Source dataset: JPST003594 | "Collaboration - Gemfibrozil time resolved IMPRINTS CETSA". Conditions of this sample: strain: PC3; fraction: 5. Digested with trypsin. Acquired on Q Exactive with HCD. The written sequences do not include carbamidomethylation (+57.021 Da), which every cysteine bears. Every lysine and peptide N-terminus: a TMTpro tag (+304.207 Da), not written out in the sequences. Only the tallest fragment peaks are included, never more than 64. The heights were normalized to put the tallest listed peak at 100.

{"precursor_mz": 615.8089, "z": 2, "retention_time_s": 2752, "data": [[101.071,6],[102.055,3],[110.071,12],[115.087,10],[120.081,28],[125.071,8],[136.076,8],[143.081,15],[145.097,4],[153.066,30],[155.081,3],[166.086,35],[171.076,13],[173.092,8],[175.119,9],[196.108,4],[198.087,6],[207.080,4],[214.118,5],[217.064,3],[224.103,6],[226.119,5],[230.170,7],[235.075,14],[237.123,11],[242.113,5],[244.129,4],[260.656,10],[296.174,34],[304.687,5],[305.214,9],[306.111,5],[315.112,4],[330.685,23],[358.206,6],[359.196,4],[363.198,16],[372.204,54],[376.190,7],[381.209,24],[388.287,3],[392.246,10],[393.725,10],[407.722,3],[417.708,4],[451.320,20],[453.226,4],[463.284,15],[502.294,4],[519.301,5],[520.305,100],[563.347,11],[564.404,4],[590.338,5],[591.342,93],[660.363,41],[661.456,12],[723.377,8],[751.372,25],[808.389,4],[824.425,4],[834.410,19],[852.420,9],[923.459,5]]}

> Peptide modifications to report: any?
No.

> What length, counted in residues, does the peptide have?
The peptide is 10 residues long.

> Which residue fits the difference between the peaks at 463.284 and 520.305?
A gap of 57.021 fits glycine (G), residue mass 57.021.

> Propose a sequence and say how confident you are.
SAGACTAAAF
Confidence: 0.99
Not ruled out: -

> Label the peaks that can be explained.
mz,ion
166.086,y1 +F
237.123,y2 +A
392.246,b1 +S
463.284,b2 +A
520.305,b3 +G
591.342,b4 +A
751.372,b5 +C
852.420,b6 +T
923.459,b7 +A
502.294,b3-H2O
834.410,b6-H2O
563.347,a4
723.377,a5
824.425,a6
115.087,internal AA-CO
143.081,internal AA
145.097,internal TA-CO
155.081,internal TA-H2O
173.092,internal TA
214.118,internal AAA
226.119,internal TAA-H2O
244.129,internal TAA
120.081,immonium F
305.214,cleaved tag

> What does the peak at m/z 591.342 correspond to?
The ion b4 accounts for m/z 591.342: the first 4 residues (SAGA), charge 1+.

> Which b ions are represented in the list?
b1, b2, b3, b4, b5, b6 and b7.

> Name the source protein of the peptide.
Cytosol aminopeptidase (LAP3, P28838), residues 458 to 467.

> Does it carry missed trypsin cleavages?
Missed sites: 0.